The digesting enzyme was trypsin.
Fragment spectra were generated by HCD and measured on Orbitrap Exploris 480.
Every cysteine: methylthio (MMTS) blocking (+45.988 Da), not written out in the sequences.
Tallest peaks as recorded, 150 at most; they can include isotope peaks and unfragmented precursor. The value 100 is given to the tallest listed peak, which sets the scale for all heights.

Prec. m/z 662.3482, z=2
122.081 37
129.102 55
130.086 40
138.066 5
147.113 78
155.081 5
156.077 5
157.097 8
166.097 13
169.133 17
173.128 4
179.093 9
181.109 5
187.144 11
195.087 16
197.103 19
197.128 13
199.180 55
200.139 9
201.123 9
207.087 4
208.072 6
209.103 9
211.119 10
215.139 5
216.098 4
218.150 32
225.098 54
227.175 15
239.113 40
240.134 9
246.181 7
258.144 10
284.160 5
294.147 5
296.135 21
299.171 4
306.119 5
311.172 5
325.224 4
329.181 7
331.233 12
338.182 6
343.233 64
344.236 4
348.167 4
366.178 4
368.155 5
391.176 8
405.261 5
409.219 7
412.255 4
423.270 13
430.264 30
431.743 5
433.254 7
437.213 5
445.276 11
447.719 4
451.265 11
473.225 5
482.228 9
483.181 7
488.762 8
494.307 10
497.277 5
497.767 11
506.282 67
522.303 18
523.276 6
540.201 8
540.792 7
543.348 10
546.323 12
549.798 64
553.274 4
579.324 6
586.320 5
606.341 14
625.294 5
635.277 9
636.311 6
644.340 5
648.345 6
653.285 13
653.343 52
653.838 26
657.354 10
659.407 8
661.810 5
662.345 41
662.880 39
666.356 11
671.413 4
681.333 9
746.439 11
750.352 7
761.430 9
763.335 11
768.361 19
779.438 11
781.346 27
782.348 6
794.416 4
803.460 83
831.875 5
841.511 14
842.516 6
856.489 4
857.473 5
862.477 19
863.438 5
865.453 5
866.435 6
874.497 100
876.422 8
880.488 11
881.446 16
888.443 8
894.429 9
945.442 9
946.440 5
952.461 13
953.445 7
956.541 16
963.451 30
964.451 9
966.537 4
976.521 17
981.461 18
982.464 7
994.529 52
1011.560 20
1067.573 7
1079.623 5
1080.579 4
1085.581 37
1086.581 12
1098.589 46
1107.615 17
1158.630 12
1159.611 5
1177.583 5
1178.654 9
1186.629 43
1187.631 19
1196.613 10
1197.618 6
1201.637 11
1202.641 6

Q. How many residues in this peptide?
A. Peptide length = 12 residues.

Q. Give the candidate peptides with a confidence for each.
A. HTEDGLQLSPVK (prob. 99%)

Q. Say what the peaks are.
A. 147.113 is y1, 246.181 is y2, 343.233 is y3, 430.264 is y4, 543.348 is y5, 671.413 is y6, 841.511 is y8, 956.541 is y9, 1085.581 is y10, 1186.629 is y11, 239.113 is b2, 368.155 is b3, 483.181 is b4, 540.201 is b5, 653.285 is b6, 781.346 is b7, 391.176 is b7++, 894.429 is b8, 447.719 is b8++, 981.461 is b9, 1177.583 is b11, 129.102 is y1-H2O, 130.086 is y1-NH3, 325.224 is y3-H2O, 412.255 is y4-H2O, 1067.573 is y10-H2O, 635.277 is b6-H2O, 763.335 is b7-H2O, 876.422 is b8-H2O, 963.451 is b9-H2O, 482.228 is b9-H2O++, 211.119 is a2, 625.294 is a6, 866.435 is a8, 653.343 is prec-H2O++, 662.345 is prec++, 284.160 is SPV internal, 299.171 is GLQ internal, 311.172 is QLS-H2O internal, 329.181 is QLS internal, 344.236 is y3 iso1, 782.348 is b7 iso1, 842.516 is y8 iso1, 964.451 is b9-H2O iso1, 982.464 is b9 iso1, 1086.581 is y10 iso1, 1187.631 is y11 iso1
Further peaks fit a co-eluting peptide: LISHAGSLTNLAK/2 at m/z 662.88, with 218.150 is y2, 227.175 is b2, 331.233 is y3, 445.276 is y4, 451.265 is b4, 522.303 is b5, 546.323 is y5, 579.324 is b6, 659.407 is y6, 666.356 is b7, 746.439 is y7, 779.438 is b8, 803.460 is y8, 874.497 is y9, 880.488 is b9, 994.529 is b10, 1011.560 is y10, 1098.589 is y11, 1107.615 is b11, 1178.654 is b12